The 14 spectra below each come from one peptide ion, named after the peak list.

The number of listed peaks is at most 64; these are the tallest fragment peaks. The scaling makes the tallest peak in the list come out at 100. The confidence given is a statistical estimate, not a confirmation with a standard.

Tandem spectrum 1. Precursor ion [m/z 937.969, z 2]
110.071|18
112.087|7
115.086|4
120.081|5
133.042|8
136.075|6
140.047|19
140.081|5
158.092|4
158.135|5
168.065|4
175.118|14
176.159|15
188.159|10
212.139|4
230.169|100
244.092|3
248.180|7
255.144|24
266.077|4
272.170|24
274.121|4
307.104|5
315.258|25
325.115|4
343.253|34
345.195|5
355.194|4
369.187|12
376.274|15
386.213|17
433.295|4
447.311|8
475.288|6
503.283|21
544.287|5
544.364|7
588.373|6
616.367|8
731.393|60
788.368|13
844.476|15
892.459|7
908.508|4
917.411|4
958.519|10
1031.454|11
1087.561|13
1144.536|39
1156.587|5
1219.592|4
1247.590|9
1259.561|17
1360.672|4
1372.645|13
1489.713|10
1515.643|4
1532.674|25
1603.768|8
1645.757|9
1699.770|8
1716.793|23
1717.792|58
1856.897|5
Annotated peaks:
112.087	immonium R-NH3
133.042	immonium C(cam)
158.092	y1-NH3
175.118	y1
230.169	intact tag
244.092	NE internal
255.144	y2-NH3
272.170	y2
274.121	C[Carbamidomethyl]L internal
315.258	a1
343.253	b1
369.187	y3-NH3
386.213	y3
475.288	a2
503.283	b2
588.373	a3
616.367	b3
731.393	b4
788.368	y6
844.476	b5
917.411	y7
958.519	b6
1031.454	y8
1087.561	b7
1144.536	y9
1219.592	a8
1247.590	b8
1259.561	y10
1360.672	b9
1372.645	y11
1489.713	b10
1515.643	y12-NH3
1532.674	y12
1603.768	b11
Best candidate: [TMT6plex]-LC[Carbamidomethyl]LDINEC[Carbamidomethyl]LENPR (confident)

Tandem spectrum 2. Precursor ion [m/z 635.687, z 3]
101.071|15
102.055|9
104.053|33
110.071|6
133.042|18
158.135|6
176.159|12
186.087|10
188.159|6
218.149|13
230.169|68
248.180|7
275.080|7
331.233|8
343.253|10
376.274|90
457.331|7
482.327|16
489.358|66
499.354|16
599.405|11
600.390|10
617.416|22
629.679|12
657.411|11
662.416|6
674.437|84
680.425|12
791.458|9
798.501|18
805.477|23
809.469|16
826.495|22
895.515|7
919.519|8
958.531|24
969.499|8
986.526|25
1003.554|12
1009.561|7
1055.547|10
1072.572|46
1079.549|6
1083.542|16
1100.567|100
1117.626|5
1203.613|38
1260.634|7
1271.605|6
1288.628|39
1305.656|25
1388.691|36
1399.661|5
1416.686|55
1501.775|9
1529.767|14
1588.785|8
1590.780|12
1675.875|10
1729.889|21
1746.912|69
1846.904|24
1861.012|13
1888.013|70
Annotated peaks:
101.071	immonium Q
102.055	immonium E
104.053	immonium M
133.042	immonium C(cam)
186.087	GQ internal
230.169	intact tag
275.080	C[Carbamidomethyl]N internal
343.253	b1
376.274	y1
482.327	b2-NH3
489.358	y2
499.354	b2
599.405	y3-H2O
600.390	y3-NH3
617.416	y3
629.679	parent-H2O+++
657.411	y4-NH3
674.437	y4
680.425	b4-NH3
798.501	a5
805.477	y5
809.469	b5-NH3
826.495	b5
919.519	y6
958.531	a6
969.499	b6-NH3
986.526	b6
1072.572	a7
1079.549	y7
1083.542	b7-NH3
1100.567	b7
1260.634	a9
1271.605	b9-NH3
1288.628	b9
1388.691	y10-H2O
1399.661	b10-NH3
1416.686	b10
1501.775	a11
1529.767	b11
Best candidate: [TMT6plex]-IRPTEC[Carbamidomethyl]NMGQLK[TMT6plex] (confident)

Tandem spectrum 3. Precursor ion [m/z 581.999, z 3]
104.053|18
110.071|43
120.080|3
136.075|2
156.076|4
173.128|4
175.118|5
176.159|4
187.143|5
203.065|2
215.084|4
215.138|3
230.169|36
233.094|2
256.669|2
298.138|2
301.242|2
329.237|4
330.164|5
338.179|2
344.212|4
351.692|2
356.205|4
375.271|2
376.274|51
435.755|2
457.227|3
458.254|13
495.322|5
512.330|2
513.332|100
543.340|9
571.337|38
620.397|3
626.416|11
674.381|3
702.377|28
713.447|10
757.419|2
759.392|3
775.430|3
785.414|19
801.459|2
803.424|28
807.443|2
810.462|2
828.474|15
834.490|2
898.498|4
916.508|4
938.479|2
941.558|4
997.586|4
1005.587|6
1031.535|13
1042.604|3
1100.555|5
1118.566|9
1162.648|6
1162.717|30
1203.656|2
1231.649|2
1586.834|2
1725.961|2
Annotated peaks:
104.053	immonium M
110.071	immonium H
187.143	TL-CO internal
203.065	DS internal
215.084	MT-H2O internal
215.138	TL internal
230.169	intact tag
233.094	MT internal
330.164	TLD internal
338.179	SLH internal
344.212	b1
376.274	y1
458.254	b3
495.322	y2-H2O
513.332	y2
543.340	a4
571.337	b4
626.416	y3
674.381	a5
702.377	b5
713.447	y4
775.430	a6
785.414	b6-H2O
803.424	b6
810.462	y5-H2O
828.474	y5
898.498	b7-H2O
916.508	b7
941.558	y6
1031.535	b8
1042.604	y7
1100.555	b9-H2O
1118.566	b9
1203.656	a10
1231.649	b10
Best candidate: [TMT6plex]-NGGLMTLDSLHK[TMT6plex] (confident)

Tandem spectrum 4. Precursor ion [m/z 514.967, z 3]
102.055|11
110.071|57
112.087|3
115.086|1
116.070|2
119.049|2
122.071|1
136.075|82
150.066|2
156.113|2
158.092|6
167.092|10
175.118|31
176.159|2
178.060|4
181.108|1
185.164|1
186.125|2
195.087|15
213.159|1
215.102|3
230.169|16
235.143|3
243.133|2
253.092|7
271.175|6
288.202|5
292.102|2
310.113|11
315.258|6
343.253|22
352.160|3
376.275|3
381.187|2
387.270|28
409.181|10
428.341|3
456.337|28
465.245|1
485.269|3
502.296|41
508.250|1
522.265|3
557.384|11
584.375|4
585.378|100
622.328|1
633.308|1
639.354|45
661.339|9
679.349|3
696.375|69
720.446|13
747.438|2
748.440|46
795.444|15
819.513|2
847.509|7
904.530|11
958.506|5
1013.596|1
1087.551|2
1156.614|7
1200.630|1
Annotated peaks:
102.055	immonium E
110.071	immonium H
112.087	immonium R-NH3
136.075	immonium Y
158.092	y1-NH3
167.092	GH-CO internal
175.118	y1
185.164	VL-CO internal
195.087	GH internal
213.159	VL internal
215.102	DV internal
230.169	intact tag
243.133	LE internal
253.092	HD internal
271.175	y2-NH3
288.202	y2
310.113	GHD internal
315.258	a1
343.253	b1
352.160	HDV internal
387.270	y3
409.181	VGHD internal
428.341	a2
456.337	b2
465.245	HDVL internal
485.269	y4-NH3
502.296	y4
557.384	a3
585.378	b3
622.328	y5-NH3
639.354	y5
679.349	y6-NH3
696.375	y6
720.446	a4
748.440	b4
795.444	y7
819.513	a5
847.509	b5
904.530	b6
958.506	y8
1087.551	y9
1156.614	b8
1200.630	y10
Best candidate: [TMT6plex]-LLEYVGHDVLR (confident)

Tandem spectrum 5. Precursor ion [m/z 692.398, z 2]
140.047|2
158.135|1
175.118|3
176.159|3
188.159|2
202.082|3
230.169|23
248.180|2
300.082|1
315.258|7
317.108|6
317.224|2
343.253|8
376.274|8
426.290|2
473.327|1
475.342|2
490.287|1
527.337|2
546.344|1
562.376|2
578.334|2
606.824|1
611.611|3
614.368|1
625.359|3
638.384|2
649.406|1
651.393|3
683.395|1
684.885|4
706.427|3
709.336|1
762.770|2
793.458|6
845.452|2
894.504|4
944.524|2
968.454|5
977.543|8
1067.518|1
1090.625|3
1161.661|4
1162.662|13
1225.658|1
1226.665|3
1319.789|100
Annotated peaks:
230.169	intact tag
315.258	a1
343.253	b1
376.274	y1
426.290	b2-CH4SO
475.342	y2
490.287	b2
527.337	b3-CH4SO
562.376	y3
614.368	b4-CH4SO
649.406	y4
683.395	parent-H2O++
706.427	y5
793.458	y6
845.452	b7-CH4SO
894.504	y7
944.524	b8-CH4SO
977.543	y8-CH4SO
Best candidate: [TMT6plex]-LM[Oxidation]TSGSSVK[TMT6plex] (confident)

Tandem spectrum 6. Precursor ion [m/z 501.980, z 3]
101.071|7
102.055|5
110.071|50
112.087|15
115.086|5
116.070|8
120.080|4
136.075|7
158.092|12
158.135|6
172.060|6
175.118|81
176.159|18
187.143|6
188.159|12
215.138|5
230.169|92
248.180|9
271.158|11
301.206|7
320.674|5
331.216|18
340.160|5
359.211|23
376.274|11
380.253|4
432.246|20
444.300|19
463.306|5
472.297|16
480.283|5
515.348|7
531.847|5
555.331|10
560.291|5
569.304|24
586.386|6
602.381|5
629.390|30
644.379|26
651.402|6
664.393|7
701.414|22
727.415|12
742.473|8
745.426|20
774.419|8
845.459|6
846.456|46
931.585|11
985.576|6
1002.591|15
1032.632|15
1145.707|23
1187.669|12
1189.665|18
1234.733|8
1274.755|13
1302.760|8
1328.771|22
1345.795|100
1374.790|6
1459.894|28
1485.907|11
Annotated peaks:
102.055	immonium E
112.087	immonium R-NH3
158.092	y1-NH3
175.118	y1
230.169	intact tag
331.216	a1
359.211	b1
380.253	y4++
444.300	a2
472.297	b2
515.348	y2-NH3
555.331	b3-H2O
629.390	y3-NH3
644.379	b4
727.415	b5-H2O
742.473	y4-NH3
745.426	b5
931.585	y6
1032.632	y7
1145.707	y8
Best candidate: [TMT6plex]-ELTATLNK[TMT6plex]R (confident)

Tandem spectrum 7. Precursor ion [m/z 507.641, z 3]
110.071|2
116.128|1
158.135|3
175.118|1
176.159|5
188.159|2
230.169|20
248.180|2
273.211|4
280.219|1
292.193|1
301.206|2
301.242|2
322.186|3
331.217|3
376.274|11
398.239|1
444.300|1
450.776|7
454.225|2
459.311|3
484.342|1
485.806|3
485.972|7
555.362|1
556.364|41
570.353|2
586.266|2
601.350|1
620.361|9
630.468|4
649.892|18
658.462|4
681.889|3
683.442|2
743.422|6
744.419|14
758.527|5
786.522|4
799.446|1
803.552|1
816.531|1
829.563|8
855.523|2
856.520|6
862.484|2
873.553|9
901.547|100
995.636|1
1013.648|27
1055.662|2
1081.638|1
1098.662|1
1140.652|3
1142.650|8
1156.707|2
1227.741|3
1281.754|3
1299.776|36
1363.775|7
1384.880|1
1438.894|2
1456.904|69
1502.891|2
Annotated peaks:
230.169	intact tag
273.211	a1
301.206	b1
376.274	y1
459.311	y2-CH4SO
556.364	y3-CH4SO
601.350	K[TMT6plex]QD internal
620.361	y3
630.468	a2
658.462	b2
758.527	a3
786.522	b3
799.446	y5-CH4SO
873.553	a4
901.547	b4
1081.638	b6-CH4SO
1156.707	y6-CH4SO
Best candidate: [TMT6plex]-AK[TMT6plex]QDPM[Oxidation]K[TMT6plex] (probable)

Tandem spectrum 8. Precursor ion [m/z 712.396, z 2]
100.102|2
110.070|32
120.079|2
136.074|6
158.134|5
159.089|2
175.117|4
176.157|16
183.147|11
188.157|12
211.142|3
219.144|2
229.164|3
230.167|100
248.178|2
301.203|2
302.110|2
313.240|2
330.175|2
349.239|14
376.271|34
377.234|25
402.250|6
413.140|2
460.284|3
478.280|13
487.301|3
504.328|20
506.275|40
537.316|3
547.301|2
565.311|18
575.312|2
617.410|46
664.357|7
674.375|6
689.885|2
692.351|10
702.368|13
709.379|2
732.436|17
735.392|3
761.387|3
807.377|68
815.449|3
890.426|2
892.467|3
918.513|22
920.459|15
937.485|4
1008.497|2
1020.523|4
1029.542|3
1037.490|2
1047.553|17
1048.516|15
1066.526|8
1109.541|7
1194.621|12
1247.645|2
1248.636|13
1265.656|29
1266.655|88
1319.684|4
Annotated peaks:
120.079	immonium F
159.089	immonium W
230.167	intact tag
302.110	WD internal
349.239	a1
376.271	y1
377.234	b1
478.280	a2
487.301	y2-NH3
504.328	y2
506.275	b2
617.410	y3
664.357	a3
692.351	b3
732.436	y4
807.377	b4
892.467	a5
918.513	y5
920.459	b5
1020.523	a6
1029.542	y6-H2O
1047.553	y6
1048.516	b6
Best candidate: [TMT6plex]-FEWDLQK[TMT6plex] (confident)

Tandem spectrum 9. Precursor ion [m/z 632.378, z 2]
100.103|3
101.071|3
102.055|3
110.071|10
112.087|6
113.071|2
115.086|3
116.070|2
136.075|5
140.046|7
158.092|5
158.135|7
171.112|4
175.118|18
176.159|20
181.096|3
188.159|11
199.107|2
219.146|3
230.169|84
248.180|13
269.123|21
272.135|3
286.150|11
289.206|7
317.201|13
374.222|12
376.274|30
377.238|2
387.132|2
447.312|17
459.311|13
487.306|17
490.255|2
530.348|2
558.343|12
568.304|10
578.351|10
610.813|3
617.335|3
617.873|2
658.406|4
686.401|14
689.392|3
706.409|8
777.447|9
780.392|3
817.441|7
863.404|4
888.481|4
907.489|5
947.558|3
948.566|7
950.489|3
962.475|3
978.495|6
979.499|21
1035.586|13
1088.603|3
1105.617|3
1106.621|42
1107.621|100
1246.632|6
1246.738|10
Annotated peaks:
101.071	immonium Q
230.169	intact tag
289.206	a1
317.201	b1
374.222	b2
376.274	y1
447.312	y2
459.311	a3
487.306	b3
530.348	a4
558.343	b4
578.351	y3
658.406	a5
686.401	b5
706.409	y4
777.447	y5
817.441	b6
888.481	b7
947.558	y7
Best candidate: [TMT6plex]-SGLAQMAK[TMT6plex] (confident)

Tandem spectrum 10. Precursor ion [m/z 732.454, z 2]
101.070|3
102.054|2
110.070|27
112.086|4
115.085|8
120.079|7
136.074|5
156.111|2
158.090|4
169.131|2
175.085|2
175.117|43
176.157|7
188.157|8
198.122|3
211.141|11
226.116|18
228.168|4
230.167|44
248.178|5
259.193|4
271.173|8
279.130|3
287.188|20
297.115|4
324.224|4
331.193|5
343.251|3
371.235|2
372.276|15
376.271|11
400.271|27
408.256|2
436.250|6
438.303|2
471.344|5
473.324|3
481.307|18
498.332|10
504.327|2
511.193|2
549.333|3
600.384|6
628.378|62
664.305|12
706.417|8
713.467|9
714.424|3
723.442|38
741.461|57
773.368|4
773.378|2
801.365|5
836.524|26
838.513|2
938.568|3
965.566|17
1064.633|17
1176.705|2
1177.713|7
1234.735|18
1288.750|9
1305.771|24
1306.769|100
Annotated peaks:
101.070	immonium Q
102.054	immonium E
112.086	immonium R-NH3
158.090	y1-NH3
175.117	y1
198.122	PQ-CO internal
211.141	IP internal
226.116	PQ internal
230.167	intact tag
259.193	a1
271.173	y2-NH3
287.188	b1
324.224	PLL internal
372.276	a2
400.271	b2
436.250	IPQP internal
471.344	a3
481.307	y4-NH3
498.332	y4
549.333	PQPLL internal
600.384	a4
628.378	b4
706.417	y6-NH3
713.467	a5
723.442	y6
741.461	b5
836.524	y7
838.513	b6
965.566	y8
1064.633	y9
1176.705	b9
1177.713	y10
Best candidate: [TMT6plex]-GLVEIPQPLLR (confident)

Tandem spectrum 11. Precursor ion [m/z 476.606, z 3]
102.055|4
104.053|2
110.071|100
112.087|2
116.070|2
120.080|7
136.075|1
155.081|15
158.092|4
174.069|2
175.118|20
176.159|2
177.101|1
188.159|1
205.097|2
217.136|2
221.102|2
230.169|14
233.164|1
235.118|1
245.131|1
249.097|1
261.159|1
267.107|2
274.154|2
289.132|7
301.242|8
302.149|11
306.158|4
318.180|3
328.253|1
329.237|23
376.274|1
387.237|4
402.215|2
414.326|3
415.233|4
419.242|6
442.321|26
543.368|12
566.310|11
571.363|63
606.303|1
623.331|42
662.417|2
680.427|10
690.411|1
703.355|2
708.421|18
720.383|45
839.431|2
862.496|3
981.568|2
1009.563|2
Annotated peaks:
102.055	immonium E
104.053	immonium M
110.071	immonium H
112.087	immonium R-NH3
120.080	immonium F
155.081	PG internal
158.092	y1-NH3
175.118	y1
177.101	GF-CO internal
205.097	GF internal
217.136	IM-CO internal
230.169	intact tag
233.164	FI-CO internal
235.118	HP internal
245.131	IM internal
249.097	EH-H2O internal
261.159	FI internal
267.107	EH internal
289.132	y2-NH3
301.242	a1
302.149	PGF internal
306.158	y2
318.180	GFI internal
329.237	b1
402.215	y3-NH3
414.326	a2
415.233	PGFI internal
419.242	y3
442.321	b2
543.368	a3
566.310	y4
571.363	b3
606.303	y5-NH3
623.331	y5
680.427	a4
690.411	b4-H2O
703.355	y6-NH3
708.421	b4
720.383	y6
862.496	b6
981.568	a7
1009.563	b7
Best candidate: [TMT6plex]-VLEHPGFIMR (confident)

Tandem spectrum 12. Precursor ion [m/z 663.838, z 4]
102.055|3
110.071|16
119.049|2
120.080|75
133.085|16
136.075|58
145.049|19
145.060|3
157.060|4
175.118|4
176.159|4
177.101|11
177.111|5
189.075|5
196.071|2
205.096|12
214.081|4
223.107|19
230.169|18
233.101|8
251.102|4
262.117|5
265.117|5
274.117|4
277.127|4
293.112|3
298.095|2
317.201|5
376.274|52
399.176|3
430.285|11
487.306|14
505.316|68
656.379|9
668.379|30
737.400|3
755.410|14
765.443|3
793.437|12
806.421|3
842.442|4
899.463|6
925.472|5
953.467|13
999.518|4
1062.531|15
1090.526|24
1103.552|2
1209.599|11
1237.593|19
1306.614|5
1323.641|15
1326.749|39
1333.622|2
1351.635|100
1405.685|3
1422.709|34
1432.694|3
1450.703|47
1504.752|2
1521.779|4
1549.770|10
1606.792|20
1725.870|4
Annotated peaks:
102.055	immonium E
110.071	immonium H
120.080	immonium F
136.075	immonium Y
145.060	GS internal
177.101	GF-CO internal
205.096	GF internal
223.107	SY-CO internal
230.169	intact tag
251.102	SY internal
262.117	FN internal
265.117	YE-CO internal
293.112	YE internal
298.095	HC[Carbamidomethyl] internal
317.201	b1
376.274	y1
399.176	HFN internal
430.285	b2
487.306	y2-H2O
505.316	y2
656.379	b4
668.379	y3
737.400	y4-H2O
755.410	y4
765.443	a5
793.437	b5
842.442	y5
899.463	y6
925.472	a6
953.467	b6
1062.531	a7
1090.526	b7
1103.552	y8
1209.599	a8
1237.593	b8
1323.641	a9
1333.622	b9-H2O
1351.635	b9
1422.709	a10
1432.694	b10-H2O
1450.703	b10
1521.779	a11
1549.770	b11
1606.792	b12
Best candidate: [TMT6plex]-SLPEHC[Carbamidomethyl]HFNVVGFGSSYEK[TMT6plex] (confident)

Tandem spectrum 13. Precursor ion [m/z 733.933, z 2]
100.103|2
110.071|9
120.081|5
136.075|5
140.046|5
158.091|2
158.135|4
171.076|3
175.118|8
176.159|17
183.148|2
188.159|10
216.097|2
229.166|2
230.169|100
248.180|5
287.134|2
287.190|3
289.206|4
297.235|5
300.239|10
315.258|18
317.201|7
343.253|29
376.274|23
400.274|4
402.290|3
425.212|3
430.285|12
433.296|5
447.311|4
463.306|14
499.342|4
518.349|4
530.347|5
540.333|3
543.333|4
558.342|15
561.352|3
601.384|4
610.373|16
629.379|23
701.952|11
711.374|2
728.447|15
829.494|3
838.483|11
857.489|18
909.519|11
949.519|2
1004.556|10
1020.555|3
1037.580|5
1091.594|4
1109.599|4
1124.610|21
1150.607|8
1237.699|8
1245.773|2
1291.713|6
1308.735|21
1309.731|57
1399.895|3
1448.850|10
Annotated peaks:
120.081	immonium F
216.097	SQ internal
230.169	intact tag
287.134	SQA internal
315.258	a1
343.253	b1
376.274	y1
402.290	a2
430.285	b2
463.306	y2
530.347	a3
540.333	b3-H2O
558.342	b3
601.384	a4
610.373	y3
629.379	b4
728.447	b5
829.494	a6
838.483	y5
857.489	b6
909.519	y6
1004.556	b7
1020.555	y7-NH3
1037.580	y7
1091.594	b8
1124.610	y8
Best candidate: [TMT6plex]-LSQAVEFSK[TMT6plex] (confident)

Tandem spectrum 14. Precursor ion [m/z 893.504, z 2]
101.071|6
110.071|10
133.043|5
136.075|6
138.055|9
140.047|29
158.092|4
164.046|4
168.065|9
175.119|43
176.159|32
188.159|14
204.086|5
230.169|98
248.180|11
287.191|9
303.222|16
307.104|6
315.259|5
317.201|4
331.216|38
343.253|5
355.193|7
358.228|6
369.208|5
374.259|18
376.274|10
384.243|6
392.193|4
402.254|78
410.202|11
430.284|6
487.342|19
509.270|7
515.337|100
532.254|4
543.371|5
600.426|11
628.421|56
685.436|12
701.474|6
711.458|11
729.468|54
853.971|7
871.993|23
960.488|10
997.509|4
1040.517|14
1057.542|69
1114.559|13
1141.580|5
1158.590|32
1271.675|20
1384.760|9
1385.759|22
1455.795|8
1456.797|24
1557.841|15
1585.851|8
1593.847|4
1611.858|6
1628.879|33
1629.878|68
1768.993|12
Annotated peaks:
101.071	immonium Q
133.043	immonium C(cam)
158.092	y1-NH3
175.119	y1
230.169	intact tag
303.222	a1
331.216	b1
374.259	a2
384.243	b2-H2O
402.254	b2
410.202	PPSQ internal
487.342	a3
509.270	PPSQV internal
515.337	b3
532.254	y4-NH3
600.426	a4
628.421	b4
701.474	a5
711.458	b5-H2O
729.468	b5
960.488	y8
1040.517	y9-NH3
1057.542	y9
1158.590	y10
1271.675	y11
1384.760	y12
1455.795	y13
Best candidate: [TMT6plex]-TALITPPSQVC[Carbamidomethyl]TLR (confident)

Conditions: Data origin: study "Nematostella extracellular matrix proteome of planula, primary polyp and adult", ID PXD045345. Source organism: Nematostella vectensis. The digesting enzyme was trypsin. Note that the instrument was Q Exactive.